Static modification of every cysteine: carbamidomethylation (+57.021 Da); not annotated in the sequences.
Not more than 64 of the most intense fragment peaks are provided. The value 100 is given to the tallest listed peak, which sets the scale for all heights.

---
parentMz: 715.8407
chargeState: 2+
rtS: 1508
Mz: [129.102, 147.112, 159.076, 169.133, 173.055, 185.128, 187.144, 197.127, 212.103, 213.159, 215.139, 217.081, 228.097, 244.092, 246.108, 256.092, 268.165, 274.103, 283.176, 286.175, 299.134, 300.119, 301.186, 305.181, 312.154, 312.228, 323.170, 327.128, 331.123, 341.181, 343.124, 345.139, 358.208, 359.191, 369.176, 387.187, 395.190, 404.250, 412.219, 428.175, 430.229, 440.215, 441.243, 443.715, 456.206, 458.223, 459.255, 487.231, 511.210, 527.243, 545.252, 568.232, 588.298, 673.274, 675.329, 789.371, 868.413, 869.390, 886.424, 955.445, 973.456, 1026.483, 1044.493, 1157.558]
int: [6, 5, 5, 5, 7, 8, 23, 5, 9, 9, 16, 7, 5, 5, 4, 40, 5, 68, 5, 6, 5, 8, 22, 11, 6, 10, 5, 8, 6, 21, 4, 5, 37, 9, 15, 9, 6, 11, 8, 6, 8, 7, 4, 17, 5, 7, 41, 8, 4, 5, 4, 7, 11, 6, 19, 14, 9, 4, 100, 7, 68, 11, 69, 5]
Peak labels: 147.11 = y1, 301.19 = y3, 358.21 = y4, 459.26 = y5, 588.30 = y6, 675.33 = y7, 789.37 = y8, 395.19 = y8 2+, 886.42 = y9, 443.72 = y9 2+, 973.46 = y10, 487.23 = y10 2+, 1044.49 = y11, 173.06 = b2, 274.10 = b3, 387.19 = b4, 458.22 = b5, 545.25 = b6, 129.10 = y1-H2O, 283.18 = y3-H2O, 341.18 = y4-NH3, 441.24 = y5-H2O, 868.41 = y9-H2O, 869.39 = y9-NH3, 955.45 = y10-H2O, 1026.48 = y11-H2O, 256.09 = b3-H2O, 369.18 = b4-H2O, 440.22 = b5-H2O, 527.24 = b6-H2O, 246.11 = a3, 359.19 = a4, 430.23 = a5, 159.08 = internal AS, 185.13 = internal LA, 187.14 = internal TL-CO, 197.13 = internal TL-H2O, 212.10 = internal PN, 215.14 = internal TL, 217.08 = internal DT, 268.17 = internal TLA-H2O, 286.18 = internal TLA, 299.13 = internal SPN, 331.12 = internal NSE, 428.18 = internal PNSE
Possible identities:
1) GDTLASPNSETGPGK (0.99)
Modified residues: none
Formula: C58H95N17O25
Monoisotopic mass: 1429.6685 Da
Matched intensity: 86%
Protein match: Rho GTPase-activating protein 25 (ARHGAP25, P42331)
Protein positions: 528-542
Protein's organism: Homo sapiens
Neutral mass: 1429.667 Da

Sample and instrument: organism=Homo sapiens. Sample conditions: clinical group: histologically normal; time: adult; material: B cells; extract: basic reversed-phase peptide fractionation; method: basic reversed-phase fractionation, LTQ Orbitrap Elite; fraction: 12. Enzyme: trypsin. The spectra were recorded with HCD fragmentation.